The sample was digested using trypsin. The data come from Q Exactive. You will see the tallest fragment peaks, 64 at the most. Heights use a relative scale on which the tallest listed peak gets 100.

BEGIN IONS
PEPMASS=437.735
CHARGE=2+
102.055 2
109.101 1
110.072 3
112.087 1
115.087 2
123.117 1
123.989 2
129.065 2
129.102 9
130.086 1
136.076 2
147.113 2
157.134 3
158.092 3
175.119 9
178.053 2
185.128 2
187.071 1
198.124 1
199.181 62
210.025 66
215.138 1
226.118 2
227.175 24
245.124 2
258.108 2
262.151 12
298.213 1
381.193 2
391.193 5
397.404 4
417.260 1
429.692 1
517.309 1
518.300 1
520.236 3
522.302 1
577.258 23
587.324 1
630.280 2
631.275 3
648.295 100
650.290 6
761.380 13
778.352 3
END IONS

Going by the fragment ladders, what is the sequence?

The precursor has m/z 437.735 and charge 2+, which gives a neutral mass of 873.455 Da.

Start at 19.018 (water plus a proton) and follow the y series from the C-terminus:
y1 175.119: +156.101 = R
y2 262.151: +87.032 = S
y3 391.193: +129.042 = E
y4 520.236: +129.043 = E
y5 577.258: +57.022 = G
y6 648.295: +71.037 = A
y7 761.380: +113.085 = L/I
Intact peptide (MH+) less the final y ion: 113.08 = L/I

The b series goes from the N-terminus, and its starting value is a proton (1.007):
b2 227.175: +226.168 = maybe L/I + L/I
b3 298.213: +71.038 = A

Matched to LLAGEESR, 873.456 Da calc. Note that the steps do not separate L from I.

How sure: near certain
Assignments: {"y1": 175.119, "y2": 262.151, "y3": 391.193, "y4": 520.236, "y5": 577.258, "y6": 648.295, "y7": 761.380, "y7^2": 381.193, "b2": 227.175, "b3": 298.213, "y1-17": 158.092, "y2-17": 245.124, "y6-18": 630.280, "a2": 199.181, "internal AG": 129.065, "internal LA-28": 157.134, "internal LA": 185.128, "internal GE": 187.071, "internal AGE": 258.108, "immonium E": 102.055, "immonium R-17": 112.087}